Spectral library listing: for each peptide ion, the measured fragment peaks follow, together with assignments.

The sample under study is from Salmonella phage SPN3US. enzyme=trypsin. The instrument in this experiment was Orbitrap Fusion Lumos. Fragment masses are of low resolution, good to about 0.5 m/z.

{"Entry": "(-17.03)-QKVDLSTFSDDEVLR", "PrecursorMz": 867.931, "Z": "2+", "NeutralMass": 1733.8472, "ions": [[1396.67,13,"y12"],[1281.64,20,"y11"],[1169.66,22,"y10 iso1"],[1168.59,100,"y10"],[1150.54,11,"y10-H2O"],[1133.60,16],[1132.55,20],[1082.56,12,"y9 iso1"],[1081.55,68,"y9"],[981.47,11,"y8 iso1"],[980.49,56,"y8"],[858.91,22,"p-H2O^2+"],[834.47,11,"y7 iso1"],[833.45,66,"y7"],[746.43,17,"y6"],[654.42,13,"b6"],[643.34,20],[636.38,15,"b6-H2O"],[631.38,35,"y5"],[567.37,38,"b5"],[541.24,10,"y9^2+"],[539.37,33,"a5"],[523.27,10],[516.40,41,"y4"],[468.29,18],[454.25,75,"b4"],[436.31,15,"b4-H2O"],[424.25,12],[401.30,10],[397.28,10],[396.19,10],[387.27,13,"y3"],[355.18,22],[353.25,30],[342.22,13],[339.24,48,"b3"],[328.28,11],[327.24,14],[325.34,16],[321.20,40,"b3-H2O"],[318.17,16],[312.22,12],[311.31,14,"a3"],[300.30,17],[288.22,10,"y2"],[249.26,10],[240.21,58,"b2"],[229.16,11],[227.15,11],[226.20,12],[222.15,16,"b2-H2O"],[215.13,14],[201.28,15],[200.24,12],[199.20,10],[187.21,13],[185.17,14],[183.18,12],[175.15,44,"y1"],[147.06,11],[136.05,17],[130.14,12],[129.23,32],[110.12,11]]}
Confidence: secure